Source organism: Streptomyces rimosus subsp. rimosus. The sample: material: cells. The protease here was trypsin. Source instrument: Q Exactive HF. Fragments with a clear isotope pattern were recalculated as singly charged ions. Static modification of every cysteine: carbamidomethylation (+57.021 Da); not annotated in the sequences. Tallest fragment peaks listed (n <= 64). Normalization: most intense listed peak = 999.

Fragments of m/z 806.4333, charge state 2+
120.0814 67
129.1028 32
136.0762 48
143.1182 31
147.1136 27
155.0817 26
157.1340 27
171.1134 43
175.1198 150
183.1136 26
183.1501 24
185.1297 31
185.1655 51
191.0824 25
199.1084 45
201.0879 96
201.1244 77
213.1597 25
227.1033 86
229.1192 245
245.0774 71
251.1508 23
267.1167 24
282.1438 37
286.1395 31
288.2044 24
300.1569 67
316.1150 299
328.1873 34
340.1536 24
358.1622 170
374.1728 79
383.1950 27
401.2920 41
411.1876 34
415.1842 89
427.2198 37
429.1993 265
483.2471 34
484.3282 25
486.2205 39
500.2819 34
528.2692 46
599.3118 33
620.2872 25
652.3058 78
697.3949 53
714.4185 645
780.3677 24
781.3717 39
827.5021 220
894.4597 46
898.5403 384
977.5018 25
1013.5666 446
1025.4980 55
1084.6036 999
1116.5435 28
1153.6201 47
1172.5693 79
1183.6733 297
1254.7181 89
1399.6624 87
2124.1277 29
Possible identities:
* LDEAVADALPSELLR, high
Mods: none
Chemical formula: C70H118N18O25
Theoretical neutral mass: 1610.8516 Da
Explained intensity: 79%
Bonds covered: 11 of 14
Taxon: Streptomyces rimosus
Matched peaks: {"1084.6036": "y10", "714.4185": "y6", "1013.5666": "y9", "898.5403": "y8", "316.1150": "internal DEA", "1183.6733": "y11", "429.1993": "b4", "229.1192": "b2", "827.5021": "y7", "358.1622": "b3", "175.1198": "y1", "201.0879": "internal EA", "415.1842": "internal DEAV", "1254.7181": "y12", "201.1244": "a2", "245.0774": "internal DE", "300.1569": "internal EAV", "697.3949": "y6-NH3", "528.2692": "b5", "171.1134": "internal AV", "401.2920": "y3", "427.2198": "internal LPSE", "282.1438": "internal EAV-H2O", "411.1876": "b4-H2O", "599.3118": "b6", "286.1395": "internal VAD", "143.1182": "internal AV-CO", "185.1297": "internal AL", "157.1340": "internal AL-CO", "977.5018": "b10-H2O", "340.1536": "b3-H2O", "288.2044": "y2"}